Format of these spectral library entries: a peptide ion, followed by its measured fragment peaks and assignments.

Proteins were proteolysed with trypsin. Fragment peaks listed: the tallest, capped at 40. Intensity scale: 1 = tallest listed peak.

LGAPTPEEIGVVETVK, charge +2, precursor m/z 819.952
1199.653   1.00 "y11", 129.102   0.43 "y1-H2O", 174.160   0.26, 171.113   0.20 "b2"
731.432   0.15 "y7", 1397.750   0.15 "y13", 199.108   0.13 "PT internal", 973.559   0.11 "y9"
1494.723   0.09, 801.395   0.09, 844.511   0.09 "y8", 1529.728   0.08
1102.599   0.08 "y10", 756.860   0.08, 389.178   0.07, 147.109   0.07
1300.698   0.07 "y12", 1566.743   0.07, 242.157   0.06, 1548.740   0.06
356.146   0.06 "PEE internal", 1300.692   0.06, 575.349   0.06, 156.149   0.06
1447.735   0.05, 1475.698   0.05, 230.114   0.05, 227.104   0.05 "PE internal"
181.097   0.05 "PT-H2O internal", 1467.749   0.04, 1419.700   0.04, 469.228   0.04 "PEEI internal"
103.122   0.03, 625.322   0.03 "PEEIGV internal", 422.239   0.03 "b5-H2O", 1620.822   0.03
1310.664   0.03, 347.227   0.03 "y3", 1391.692   0.03, 201.116   0.03
Conf.: high